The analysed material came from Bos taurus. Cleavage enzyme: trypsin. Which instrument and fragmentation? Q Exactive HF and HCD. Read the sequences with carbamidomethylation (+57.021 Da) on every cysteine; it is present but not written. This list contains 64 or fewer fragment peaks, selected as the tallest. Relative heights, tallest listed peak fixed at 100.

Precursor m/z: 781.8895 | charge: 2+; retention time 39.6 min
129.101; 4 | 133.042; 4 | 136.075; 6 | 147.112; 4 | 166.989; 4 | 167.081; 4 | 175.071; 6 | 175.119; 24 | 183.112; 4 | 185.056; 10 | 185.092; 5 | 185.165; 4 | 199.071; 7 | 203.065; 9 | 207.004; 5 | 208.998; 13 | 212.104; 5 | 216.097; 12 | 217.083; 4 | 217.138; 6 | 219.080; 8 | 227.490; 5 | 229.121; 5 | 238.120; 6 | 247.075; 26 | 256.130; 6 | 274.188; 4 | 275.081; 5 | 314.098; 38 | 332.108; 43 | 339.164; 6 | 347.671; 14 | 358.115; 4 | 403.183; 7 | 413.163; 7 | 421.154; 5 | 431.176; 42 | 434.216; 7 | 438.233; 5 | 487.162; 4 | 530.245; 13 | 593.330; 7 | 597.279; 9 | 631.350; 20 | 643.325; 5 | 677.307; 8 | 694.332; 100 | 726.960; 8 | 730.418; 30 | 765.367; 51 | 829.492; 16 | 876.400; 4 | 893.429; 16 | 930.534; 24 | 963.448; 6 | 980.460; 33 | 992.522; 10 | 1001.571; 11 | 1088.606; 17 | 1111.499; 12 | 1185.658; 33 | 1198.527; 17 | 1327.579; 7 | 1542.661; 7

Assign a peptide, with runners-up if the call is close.
MDMPSATVVSAVQAR [99%]

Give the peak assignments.
y1 (175.12), a2 (219.08), int. PSA-18 (238.12), b2 (247.08), int. PSA (256.13), y12(2+) (593.33), y6 (631.35), y7 (730.42), y8 (829.49), y9 (930.53), y10 (1001.57), y11 (1088.61), y12 (1185.66)
Probably mixed in: DSEVVLCGGTESMSQAPYCVR (3+, m/z 782.35): b2 (203.07), y2 (274.19), b3 (332.11), b4 (431.18), y3 (434.22), b5 (530.25), y4 (597.28), b6 (643.33), y5 (694.33), y6 (765.37), y7 (893.43), y8 (980.46), y9 (1111.50), y10 (1198.53), y11 (1327.58), y14 (1542.66)